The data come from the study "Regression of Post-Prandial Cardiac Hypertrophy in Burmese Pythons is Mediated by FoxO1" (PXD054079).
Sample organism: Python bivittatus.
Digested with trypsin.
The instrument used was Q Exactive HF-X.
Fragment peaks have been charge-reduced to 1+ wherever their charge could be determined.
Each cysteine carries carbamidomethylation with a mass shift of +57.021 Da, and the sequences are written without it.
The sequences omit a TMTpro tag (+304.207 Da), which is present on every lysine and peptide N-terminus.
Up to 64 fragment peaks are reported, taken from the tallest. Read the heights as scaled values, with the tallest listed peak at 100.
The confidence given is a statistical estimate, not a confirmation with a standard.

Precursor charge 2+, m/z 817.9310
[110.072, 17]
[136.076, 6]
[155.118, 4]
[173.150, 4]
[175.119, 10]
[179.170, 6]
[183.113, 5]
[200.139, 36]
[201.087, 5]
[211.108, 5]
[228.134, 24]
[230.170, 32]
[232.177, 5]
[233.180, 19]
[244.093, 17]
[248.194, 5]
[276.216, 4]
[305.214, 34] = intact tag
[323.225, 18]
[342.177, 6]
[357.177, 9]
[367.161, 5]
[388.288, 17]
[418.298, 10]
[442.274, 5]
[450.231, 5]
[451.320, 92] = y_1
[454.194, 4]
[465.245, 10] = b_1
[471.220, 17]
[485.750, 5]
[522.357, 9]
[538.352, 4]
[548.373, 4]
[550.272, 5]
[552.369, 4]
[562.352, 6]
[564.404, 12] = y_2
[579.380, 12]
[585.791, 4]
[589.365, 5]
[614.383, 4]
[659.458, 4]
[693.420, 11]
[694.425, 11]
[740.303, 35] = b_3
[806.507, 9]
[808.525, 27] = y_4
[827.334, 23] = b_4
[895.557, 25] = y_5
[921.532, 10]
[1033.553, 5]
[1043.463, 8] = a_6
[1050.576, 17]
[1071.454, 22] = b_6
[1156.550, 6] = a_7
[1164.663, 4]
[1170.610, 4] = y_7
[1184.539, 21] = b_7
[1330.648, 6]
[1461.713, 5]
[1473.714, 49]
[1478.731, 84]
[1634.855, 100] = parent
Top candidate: CCDSPFIK, probability 95%
Modified residues: only the fixed ones
Elemental formula: C59[13C]14H117N13[15N]4O20S2
Monoisotopic mass: 1633.8453 Da
Backbone bonds with an ion: 5 of 7
From protein: Serum albumin B-like (LOC112542815, A0A9F5J8J5)
Residues: 227-234
Measured neutral mass: 1633.847 Da